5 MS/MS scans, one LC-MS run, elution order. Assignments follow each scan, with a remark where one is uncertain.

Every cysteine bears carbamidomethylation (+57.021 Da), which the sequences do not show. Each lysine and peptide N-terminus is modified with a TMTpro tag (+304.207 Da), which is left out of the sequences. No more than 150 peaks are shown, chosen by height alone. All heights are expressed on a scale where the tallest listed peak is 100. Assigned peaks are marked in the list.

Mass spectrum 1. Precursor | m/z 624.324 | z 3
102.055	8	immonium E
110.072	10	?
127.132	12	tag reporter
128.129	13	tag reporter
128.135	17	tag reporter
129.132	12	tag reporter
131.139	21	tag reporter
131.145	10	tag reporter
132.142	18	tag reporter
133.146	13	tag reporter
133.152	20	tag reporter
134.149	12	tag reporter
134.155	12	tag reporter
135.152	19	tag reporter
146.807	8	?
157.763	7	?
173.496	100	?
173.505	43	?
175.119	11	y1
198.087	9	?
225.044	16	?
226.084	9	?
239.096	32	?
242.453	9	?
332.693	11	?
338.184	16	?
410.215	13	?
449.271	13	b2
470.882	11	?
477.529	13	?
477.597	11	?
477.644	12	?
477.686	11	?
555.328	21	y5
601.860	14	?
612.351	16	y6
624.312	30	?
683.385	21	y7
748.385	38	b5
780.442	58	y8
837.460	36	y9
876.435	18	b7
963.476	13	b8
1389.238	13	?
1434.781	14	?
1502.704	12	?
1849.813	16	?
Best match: GSP[+15.9949]GEAGSAGPAGPP[+15.9949]GLR
Probability correct: 0.70

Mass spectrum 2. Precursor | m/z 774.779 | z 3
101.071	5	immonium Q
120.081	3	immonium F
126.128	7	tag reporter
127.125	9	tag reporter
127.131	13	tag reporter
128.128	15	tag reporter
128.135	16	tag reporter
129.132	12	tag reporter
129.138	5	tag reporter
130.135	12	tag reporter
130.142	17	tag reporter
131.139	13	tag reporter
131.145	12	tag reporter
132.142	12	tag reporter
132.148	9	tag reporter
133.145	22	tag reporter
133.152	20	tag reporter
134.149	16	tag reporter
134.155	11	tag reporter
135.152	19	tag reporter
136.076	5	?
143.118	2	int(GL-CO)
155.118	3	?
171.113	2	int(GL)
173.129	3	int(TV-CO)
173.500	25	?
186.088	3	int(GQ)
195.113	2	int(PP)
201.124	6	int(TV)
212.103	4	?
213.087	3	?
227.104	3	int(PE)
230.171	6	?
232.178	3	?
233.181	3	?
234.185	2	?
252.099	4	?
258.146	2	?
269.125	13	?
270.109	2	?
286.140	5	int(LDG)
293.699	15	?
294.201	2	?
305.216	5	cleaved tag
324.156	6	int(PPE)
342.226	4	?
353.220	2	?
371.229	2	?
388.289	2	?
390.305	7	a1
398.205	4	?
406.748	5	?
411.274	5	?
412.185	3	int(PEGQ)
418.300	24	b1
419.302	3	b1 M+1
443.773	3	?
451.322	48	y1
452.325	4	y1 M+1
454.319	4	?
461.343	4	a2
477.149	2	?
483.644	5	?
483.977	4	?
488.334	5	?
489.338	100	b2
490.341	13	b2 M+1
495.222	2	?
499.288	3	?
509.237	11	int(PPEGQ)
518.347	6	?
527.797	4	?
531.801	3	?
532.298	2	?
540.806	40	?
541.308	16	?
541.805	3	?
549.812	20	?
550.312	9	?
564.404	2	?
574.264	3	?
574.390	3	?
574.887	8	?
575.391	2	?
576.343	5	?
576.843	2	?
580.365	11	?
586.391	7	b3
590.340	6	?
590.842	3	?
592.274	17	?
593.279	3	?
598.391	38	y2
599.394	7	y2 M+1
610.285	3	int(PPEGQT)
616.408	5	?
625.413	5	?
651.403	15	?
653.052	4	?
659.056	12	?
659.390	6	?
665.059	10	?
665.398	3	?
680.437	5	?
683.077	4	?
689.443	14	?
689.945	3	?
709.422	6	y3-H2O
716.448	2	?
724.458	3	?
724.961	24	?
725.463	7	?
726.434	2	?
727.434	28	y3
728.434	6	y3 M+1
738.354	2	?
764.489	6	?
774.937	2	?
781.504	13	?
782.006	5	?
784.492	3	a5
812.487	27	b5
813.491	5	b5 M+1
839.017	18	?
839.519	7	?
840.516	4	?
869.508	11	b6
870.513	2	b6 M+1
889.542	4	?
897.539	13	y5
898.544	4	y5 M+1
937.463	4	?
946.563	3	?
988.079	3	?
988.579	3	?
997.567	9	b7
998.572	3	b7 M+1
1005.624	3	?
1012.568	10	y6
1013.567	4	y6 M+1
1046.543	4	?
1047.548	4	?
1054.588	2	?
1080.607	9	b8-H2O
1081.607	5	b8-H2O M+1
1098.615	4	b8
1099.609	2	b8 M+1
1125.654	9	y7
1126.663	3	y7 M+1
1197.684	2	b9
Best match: LAPPEGQTVLDGLEFK
Probability correct: 0.99
Mods: only the fixed ones
Matched intensity: 58%
Species: Mus musculus
Order taken from the database: P4-E5, G12-L13

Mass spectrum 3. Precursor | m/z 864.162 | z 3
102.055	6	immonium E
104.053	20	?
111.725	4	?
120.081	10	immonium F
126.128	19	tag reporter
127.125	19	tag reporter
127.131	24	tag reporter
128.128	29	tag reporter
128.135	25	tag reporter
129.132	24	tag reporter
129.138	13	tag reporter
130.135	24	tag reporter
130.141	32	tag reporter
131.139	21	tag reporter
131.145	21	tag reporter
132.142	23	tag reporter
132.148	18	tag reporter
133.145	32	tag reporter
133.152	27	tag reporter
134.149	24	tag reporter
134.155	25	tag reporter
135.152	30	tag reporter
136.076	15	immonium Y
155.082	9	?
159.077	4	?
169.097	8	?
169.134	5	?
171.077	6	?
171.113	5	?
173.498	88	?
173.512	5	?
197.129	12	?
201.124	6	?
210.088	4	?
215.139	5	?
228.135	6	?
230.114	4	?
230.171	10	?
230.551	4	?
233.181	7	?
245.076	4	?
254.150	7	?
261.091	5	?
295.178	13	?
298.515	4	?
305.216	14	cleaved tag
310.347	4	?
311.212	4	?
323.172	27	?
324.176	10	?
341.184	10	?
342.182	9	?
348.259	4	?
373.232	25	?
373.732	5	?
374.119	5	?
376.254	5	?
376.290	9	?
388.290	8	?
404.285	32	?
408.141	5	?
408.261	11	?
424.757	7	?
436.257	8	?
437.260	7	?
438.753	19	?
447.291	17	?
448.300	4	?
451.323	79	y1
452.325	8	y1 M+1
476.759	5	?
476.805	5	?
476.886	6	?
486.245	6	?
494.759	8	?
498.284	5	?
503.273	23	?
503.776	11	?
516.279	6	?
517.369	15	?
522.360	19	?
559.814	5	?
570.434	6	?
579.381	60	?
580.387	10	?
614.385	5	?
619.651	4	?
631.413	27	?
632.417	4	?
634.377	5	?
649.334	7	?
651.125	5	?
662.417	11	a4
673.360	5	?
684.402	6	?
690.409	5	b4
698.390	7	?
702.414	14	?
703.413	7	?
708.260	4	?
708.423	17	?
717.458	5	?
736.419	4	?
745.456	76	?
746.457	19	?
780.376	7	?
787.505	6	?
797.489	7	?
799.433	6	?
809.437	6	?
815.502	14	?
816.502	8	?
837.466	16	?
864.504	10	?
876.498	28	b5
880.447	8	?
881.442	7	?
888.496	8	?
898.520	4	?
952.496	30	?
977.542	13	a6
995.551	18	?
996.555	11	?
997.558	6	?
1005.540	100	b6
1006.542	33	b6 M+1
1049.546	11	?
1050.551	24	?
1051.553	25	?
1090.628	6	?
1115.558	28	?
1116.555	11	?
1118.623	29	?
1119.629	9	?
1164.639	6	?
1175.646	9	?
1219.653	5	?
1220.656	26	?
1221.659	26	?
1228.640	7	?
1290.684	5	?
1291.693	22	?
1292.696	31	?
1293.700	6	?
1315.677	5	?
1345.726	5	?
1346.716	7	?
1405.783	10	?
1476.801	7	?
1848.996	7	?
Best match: NASLWEYEVYKFK isolated at M+1
Probability correct: 0.35

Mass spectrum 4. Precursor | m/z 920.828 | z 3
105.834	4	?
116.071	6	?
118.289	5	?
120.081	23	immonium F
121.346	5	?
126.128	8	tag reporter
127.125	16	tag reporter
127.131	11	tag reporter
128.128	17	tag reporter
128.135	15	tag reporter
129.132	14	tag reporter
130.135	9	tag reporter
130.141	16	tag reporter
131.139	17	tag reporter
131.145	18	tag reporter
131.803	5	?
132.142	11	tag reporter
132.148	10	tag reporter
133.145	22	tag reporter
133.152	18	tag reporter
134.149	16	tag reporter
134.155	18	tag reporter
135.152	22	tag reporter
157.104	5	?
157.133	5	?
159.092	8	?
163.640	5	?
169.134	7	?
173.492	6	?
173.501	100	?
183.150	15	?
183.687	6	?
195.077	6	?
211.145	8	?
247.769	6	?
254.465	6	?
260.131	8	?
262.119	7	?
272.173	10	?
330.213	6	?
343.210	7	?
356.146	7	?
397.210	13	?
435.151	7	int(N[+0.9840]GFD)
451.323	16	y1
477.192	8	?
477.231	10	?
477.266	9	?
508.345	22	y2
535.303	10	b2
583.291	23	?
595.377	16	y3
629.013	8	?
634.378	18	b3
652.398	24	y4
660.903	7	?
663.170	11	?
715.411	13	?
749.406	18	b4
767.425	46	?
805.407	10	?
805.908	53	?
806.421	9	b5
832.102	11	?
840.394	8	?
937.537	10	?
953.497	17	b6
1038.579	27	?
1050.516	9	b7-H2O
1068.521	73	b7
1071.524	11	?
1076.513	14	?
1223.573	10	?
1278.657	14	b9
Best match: TEVN[+0.9840]GFDPLFNAITGLNGSGK
Probability correct: 0.99
Mods: deamidation on N4
Matched intensity: 49%
Species: Mus musculus
Order taken from the database: T1-E2, P8-L9, F10-N17

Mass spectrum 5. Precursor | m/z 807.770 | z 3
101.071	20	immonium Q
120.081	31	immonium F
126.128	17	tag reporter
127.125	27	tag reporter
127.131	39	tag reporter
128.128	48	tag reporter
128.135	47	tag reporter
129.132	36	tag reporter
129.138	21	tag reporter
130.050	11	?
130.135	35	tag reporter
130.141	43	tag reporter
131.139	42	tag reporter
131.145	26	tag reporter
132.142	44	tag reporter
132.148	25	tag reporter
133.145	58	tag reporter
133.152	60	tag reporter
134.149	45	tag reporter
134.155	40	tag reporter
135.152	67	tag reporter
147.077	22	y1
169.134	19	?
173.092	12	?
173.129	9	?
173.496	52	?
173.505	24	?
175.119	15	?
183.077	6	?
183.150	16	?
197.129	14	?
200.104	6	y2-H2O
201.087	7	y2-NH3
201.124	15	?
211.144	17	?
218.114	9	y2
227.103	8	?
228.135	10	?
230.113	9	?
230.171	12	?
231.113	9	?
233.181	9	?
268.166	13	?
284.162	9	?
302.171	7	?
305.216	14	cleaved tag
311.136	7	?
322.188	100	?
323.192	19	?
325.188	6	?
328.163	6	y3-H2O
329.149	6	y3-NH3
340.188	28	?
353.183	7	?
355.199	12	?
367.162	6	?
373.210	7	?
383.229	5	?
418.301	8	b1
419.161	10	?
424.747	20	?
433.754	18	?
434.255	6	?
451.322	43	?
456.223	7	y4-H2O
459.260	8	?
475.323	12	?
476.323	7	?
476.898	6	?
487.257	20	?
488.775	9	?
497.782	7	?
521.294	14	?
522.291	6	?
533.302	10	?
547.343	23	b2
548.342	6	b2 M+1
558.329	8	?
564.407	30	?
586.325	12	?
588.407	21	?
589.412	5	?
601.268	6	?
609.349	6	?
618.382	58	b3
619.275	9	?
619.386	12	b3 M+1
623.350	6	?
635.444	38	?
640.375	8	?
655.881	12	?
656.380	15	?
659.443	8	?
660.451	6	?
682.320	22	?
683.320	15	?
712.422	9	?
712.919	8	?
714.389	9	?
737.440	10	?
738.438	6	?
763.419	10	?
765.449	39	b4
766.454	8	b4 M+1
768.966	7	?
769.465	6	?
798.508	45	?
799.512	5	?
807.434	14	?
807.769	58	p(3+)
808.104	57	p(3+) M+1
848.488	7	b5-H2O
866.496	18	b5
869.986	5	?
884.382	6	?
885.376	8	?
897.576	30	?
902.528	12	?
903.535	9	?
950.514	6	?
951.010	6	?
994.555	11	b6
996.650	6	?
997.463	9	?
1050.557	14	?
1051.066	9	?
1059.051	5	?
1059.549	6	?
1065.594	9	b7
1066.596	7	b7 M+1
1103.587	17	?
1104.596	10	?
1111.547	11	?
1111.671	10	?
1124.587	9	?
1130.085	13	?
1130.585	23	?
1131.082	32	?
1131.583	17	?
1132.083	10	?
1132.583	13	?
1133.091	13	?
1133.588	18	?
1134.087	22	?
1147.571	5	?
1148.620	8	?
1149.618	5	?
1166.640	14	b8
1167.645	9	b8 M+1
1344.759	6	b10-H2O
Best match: LEAFTQATPVPLEFVQQAQ
Probability correct: 0.99
Mods: only the fixed ones
Matched intensity: 46%
Species: Mus musculus
Order taken from the database: P9-Q17

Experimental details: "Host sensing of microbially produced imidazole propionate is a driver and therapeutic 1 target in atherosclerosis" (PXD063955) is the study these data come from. Species of origin: Mus musculus. The study tests whether the microbial metabolite imidazole propionate (ImP) drives atherosclerosis through the imidazoline-1 receptor in myeloid cells. Mouse bone marrow-derived macrophages and embryonic fibroblasts were treated in vitro with or without ImP (10 µM), with or without the receptor antagonist AGN192403, for 3 h, then analysed by proteomics and phosphoproteomics. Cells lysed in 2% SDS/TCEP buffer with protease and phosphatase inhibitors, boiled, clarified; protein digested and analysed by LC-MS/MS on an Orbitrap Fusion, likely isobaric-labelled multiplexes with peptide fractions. enzyme=trypsin. Run on Orbitrap Fusion, fragmented with HCD.